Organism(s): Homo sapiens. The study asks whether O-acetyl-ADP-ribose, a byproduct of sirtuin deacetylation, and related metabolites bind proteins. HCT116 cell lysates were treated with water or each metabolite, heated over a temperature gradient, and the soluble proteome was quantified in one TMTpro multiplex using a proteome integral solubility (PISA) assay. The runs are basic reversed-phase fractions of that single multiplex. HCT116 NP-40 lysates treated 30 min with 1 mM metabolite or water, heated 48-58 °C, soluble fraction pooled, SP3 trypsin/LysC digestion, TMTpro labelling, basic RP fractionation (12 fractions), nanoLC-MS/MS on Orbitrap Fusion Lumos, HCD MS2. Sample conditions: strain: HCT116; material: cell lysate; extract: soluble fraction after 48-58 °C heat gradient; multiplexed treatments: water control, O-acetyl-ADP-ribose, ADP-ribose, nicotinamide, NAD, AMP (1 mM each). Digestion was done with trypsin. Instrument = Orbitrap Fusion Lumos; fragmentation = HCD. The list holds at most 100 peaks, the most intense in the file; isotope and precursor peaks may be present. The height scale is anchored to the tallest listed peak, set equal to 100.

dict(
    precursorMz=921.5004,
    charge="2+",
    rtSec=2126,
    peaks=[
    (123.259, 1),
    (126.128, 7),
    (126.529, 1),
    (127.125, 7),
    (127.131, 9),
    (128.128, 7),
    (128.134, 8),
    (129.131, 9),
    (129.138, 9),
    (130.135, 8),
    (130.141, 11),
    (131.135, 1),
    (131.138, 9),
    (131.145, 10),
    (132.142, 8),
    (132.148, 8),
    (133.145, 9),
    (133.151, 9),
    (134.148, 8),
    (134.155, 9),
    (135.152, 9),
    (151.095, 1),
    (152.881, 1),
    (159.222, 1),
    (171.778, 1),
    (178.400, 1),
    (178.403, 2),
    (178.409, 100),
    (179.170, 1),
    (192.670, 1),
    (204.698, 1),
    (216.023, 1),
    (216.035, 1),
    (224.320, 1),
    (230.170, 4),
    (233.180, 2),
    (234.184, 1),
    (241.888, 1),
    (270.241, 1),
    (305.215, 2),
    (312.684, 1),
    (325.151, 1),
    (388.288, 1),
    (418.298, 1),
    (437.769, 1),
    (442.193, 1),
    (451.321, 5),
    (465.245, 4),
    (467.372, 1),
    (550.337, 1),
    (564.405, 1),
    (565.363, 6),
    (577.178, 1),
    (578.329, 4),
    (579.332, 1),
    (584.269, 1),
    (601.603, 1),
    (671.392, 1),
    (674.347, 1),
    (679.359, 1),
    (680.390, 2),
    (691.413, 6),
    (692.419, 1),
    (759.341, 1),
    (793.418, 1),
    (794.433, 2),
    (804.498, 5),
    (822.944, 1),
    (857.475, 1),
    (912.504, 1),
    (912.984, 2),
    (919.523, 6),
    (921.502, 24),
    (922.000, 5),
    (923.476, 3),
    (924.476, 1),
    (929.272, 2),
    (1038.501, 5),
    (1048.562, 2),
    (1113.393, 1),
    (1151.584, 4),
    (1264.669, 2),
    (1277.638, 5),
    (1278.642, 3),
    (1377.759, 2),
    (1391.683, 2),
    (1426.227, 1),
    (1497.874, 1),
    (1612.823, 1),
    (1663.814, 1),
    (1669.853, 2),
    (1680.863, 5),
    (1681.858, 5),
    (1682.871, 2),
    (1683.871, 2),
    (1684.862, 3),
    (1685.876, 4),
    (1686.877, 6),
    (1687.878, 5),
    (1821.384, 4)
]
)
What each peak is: y1 at 451.321 | y2 at 565.363 | y3 at 680.390 | y4 at 794.433 | y5 at 923.476 | y6 at 1038.501 | y7 at 1151.584 | y8 at 1264.669 | y9 at 1377.759 | b1 at 465.245 | b2 at 578.329 | b3 at 691.413 | b4 at 804.498 | b5 at 919.523 | b6 at 1048.562 | b8 at 1277.638 | b9 at 1391.683 | a2 at 550.337 | p-NH3²⁺ at 912.984 | p²⁺ at 921.502 | cleaved tag at 305.215 | reporter ion at 126.128 | reporter ion at 127.125 | reporter ion at 127.131 | reporter ion at 128.128 | reporter ion at 128.134 | reporter ion at 129.131 | reporter ion at 129.138 | reporter ion at 130.135 | reporter ion at 130.141 | reporter ion at 131.135 | reporter ion at 131.138 | reporter ion at 131.145 | reporter ion at 132.142 | reporter ion at 132.148 | reporter ion at 133.145 | reporter ion at 133.151 | reporter ion at 134.148 | reporter ion at 134.155 | reporter ion at 135.152 | b2+i at 579.332 | b3+i at 692.419 | p²⁺+i at 922.000 | y5+i at 924.476 | b8+i at 1278.642
Best match: [+304.2071]-C[+57.0215]ILIDENDNK[+304.2071] 99%
Elemental formula: C66[13C]14H134N16[15N]4O26S
Calculated monoisotopic mass: 1840.9850 Da
Precursor error: +0.7 ppm
Intensity explained: 58%
Cleavages seen: 9 of 9
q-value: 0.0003
Protein's organism: Homo sapiens
Observed mass: 1840.986 Da
Specificity: one end was not made by the enzyme